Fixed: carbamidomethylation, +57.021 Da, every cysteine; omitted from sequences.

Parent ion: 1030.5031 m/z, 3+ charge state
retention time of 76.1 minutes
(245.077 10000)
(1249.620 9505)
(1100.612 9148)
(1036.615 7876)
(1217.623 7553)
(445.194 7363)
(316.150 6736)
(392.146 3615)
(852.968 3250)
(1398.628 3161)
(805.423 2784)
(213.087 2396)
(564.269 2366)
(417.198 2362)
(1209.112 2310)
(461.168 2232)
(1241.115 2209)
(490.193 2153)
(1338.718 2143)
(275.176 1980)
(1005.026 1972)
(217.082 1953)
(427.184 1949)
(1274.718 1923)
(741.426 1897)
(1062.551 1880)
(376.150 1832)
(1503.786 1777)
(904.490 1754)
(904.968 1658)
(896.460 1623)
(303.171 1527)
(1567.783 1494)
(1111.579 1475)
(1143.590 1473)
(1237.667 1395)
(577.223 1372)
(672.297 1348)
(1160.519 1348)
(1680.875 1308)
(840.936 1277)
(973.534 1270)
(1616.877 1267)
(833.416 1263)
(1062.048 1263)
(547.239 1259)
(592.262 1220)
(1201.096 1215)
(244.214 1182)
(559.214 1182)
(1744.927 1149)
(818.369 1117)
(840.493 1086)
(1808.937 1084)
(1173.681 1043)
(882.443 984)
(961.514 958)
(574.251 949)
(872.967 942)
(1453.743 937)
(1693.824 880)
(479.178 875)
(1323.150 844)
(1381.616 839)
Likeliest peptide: SIDEFPDYNSIQLNDTHPVVGALELM(+15.99)R
Certainty: 99%
Cleavages seen: 17 of 26; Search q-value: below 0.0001; Taxon: Entamoeba histolytica; Order taken from the database: S1-D3, P18-V19, G21-R27
Fragment ions:
| m/z | ion |
|---|---|
| 213.09 | internal PD |
| 217.08 | internal DT |
| 245.08 | internal DE |
| 316.15 | b3 |
| 376.15 | internal PDY |
| 392.15 | internal DEF |
| 417.20 | a4 |
| 427.18 | b4-H2O |
| 445.19 | b4 |
| 490.19 | internal PDYN |
| 564.27 | a5 |
| 574.25 | b5-H2O |
| 577.22 | internal PDYNS |
| 592.26 | b5 |
| 741.43 | y7-CH4SO |
| 805.42 | y7 |
| 840.49 | y8-CH4SO |
| 840.94 | y15^2+ |
| 872.97 | y16-CH4SO^2+ |
| 896.46 | y16-NH3^2+ |
| 904.49 | y8 |
| 904.97 | y16^2+ |
| 961.51 | y17^2+ |
| 1005.03 | y18^2+ |
| 1036.62 | y10-CH4SO |
| 1062.05 | y19^2+ |
| 1062.55 | y19^2+ isotope |
| 1100.61 | y10 |
| 1111.58 | y20-CH4SO^2+ |
| 1143.59 | y20^2+ |
| 1201.10 | y21^2+ |
| 1217.62 | y22-CH4SO^2+ |
| 1237.67 | y11 |
| 1241.12 | y22-NH3^2+ |
| 1249.62 | y22^2+ |
| 1274.72 | y12-CH4SO |
| 1323.15 | y23^2+ |
| 1338.72 | y12 |
| 1453.74 | y13 |
| 1503.79 | y14-CH4SO |
| 1567.78 | y14 |
| 1616.88 | y15-CH4SO |
| 1680.88 | y15 |
| 1744.93 | y16-CH4SO |
| 1808.94 | y16 |

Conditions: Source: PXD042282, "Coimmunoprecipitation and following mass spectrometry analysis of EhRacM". Sample from Entamoeba histolytica HM-1:IMSS. Digestion protease: trypsin. Mass spectrometer used: Orbitrap Fusion Lumos.